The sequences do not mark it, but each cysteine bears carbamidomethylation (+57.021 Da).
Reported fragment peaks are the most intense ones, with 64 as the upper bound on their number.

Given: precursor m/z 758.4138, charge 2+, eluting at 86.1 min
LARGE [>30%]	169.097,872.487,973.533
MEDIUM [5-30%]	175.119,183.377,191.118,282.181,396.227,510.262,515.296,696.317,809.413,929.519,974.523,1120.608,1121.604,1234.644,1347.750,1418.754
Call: PALNFTPTDATLVR (0.99)
Modified residues: none; Chemical formula: C68H110N18O21; Monoisotopic mass: 1514.8093 Da; Share of listed intensity explained: 69%; Protein match: CAHS12 (RvY_13011-1, A0A1D1VNN8); Position in protein: 37-50; Protein's organism: Ramazzottius varieornatus; Measured neutral mass: 1514.813 Da; Residues the ladder does not order: P7-V13
Fragment matches: 872.487 (y8) | 169.097 (b2) | 973.533 (y9) | 1234.644 (y11) | 282.181 (b3) | 1121.604 (y10 isotope) | 1120.608 (y10) | 396.227 (b4) | 1418.754 (y13) | 175.119 (y1)

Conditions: The study covers Ramazzottius varieornatus and Hypsibius exemplaris. Experimental condition: material: storage cells; treatment: starved 48 h. Enzyme: trypsin. Which instrument and fragmentation? Orbitrap Exploris 480 and HCD.